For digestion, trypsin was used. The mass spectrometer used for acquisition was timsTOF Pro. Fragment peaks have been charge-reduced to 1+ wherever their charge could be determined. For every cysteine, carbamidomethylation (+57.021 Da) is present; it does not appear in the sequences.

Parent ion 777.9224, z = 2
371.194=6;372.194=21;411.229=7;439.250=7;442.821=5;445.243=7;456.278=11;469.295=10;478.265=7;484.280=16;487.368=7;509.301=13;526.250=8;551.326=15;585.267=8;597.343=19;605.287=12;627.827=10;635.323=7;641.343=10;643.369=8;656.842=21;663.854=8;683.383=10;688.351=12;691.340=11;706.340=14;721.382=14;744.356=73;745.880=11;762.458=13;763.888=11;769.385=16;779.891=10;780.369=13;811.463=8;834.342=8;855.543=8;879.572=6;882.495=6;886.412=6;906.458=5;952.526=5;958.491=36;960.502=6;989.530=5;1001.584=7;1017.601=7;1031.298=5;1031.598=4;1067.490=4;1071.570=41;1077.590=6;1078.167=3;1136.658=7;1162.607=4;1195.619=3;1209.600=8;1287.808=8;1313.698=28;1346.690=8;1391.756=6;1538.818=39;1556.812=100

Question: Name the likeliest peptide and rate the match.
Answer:
* LQEILK(+86.04)AFDTYK, probability 0.90

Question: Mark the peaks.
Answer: b3 (371.19) | y3 (411.23) | b4 (484.28) | y4 (526.25) | y11²⁺ (721.38) | y6 (744.36) | y7 (958.49) | y8 (1071.57) | y10 (1313.70)